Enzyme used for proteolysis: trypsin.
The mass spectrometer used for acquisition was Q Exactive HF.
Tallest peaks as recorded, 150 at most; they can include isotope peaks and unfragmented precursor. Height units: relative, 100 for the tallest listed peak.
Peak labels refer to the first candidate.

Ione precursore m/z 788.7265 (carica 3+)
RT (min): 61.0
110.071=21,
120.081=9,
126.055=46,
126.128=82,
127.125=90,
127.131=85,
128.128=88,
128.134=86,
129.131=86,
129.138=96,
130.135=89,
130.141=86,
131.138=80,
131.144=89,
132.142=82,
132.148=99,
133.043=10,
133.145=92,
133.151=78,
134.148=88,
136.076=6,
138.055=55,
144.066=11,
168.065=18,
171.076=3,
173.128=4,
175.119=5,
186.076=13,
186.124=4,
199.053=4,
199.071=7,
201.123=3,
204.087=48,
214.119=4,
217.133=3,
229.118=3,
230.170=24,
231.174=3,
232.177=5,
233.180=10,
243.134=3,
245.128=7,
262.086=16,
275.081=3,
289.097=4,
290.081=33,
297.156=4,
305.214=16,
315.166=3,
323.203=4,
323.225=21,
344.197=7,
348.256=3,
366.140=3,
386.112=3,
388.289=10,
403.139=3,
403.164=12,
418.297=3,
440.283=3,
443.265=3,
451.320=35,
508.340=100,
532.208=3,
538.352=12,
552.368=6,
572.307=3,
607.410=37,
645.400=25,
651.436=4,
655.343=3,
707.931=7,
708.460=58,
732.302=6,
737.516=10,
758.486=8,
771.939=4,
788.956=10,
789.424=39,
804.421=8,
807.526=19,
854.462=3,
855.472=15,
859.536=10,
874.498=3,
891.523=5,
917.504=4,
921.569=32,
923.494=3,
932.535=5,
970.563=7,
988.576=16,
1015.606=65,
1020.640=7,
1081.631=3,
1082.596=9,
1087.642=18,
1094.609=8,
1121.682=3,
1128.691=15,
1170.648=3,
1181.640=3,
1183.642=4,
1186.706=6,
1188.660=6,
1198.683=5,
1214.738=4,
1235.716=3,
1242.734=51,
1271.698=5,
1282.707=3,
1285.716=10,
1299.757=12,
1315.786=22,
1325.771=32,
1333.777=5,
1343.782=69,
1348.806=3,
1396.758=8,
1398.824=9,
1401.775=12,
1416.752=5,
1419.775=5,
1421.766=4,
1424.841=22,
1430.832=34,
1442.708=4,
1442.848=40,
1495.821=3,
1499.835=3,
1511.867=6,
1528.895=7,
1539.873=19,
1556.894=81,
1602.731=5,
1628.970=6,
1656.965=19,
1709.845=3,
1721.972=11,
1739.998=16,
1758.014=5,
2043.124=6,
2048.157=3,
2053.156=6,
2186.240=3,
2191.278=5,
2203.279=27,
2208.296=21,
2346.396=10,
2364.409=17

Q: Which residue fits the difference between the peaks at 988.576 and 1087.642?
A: Delta = 99.066; match: valine (V) (residue mass 99.068).

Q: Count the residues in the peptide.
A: 17 residues long.

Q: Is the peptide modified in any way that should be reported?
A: Yes. To report: carbamidomethylation on C1, carbamidomethylation on C6 and a TMTpro tag on K17.

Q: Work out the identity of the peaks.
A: 451.320 (y_1 +K(+304.21)), 508.340 (y_2 +G), 645.400 (y_3 +H), 323.203 (y_3^2), 758.486 (y_4 +L), 859.536 (y_5 +T), 988.576 (y_6 +E), 1087.642 (y_7 +V), 1186.706 (y_8 +V), 1333.777 (y_9 +F), 1430.832 (y_10 +P), 290.081 (b_2 +C(+57.02)E), 403.164 (b_3 +L), 532.208 (b_4 +E), 970.563 (y_6-18), 262.086 (a_2), 344.197 (internal PFV), 403.139 (internal NC(+57.02)Q), 443.265 (internal PFVV), 572.307 (internal PFVVE), 110.071 (imm H), 120.081 (imm F), 133.043 (imm C(cam)), 305.214 (whole tag), 126.128 (reporter ion), 127.125 (reporter ion), 127.131 (reporter ion), 128.128 (reporter ion), 128.134 (reporter ion), 129.131 (reporter ion), 129.138 (reporter ion), 130.135 (reporter ion), 130.141 (reporter ion), 131.138 (reporter ion), 131.144 (reporter ion), 132.142 (reporter ion), 132.148 (reporter ion), 133.145 (reporter ion), 133.151 (reporter ion), 134.148 (reporter ion)

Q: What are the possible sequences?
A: C(+57.02)ELENC(+57.02)QPFVVETLHGK(+304.21) (0.99)

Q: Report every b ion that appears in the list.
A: b2, b3 and b4.

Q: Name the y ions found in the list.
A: y1, y2, y3, y4, y5, y6, y7, y8, y9 and y10.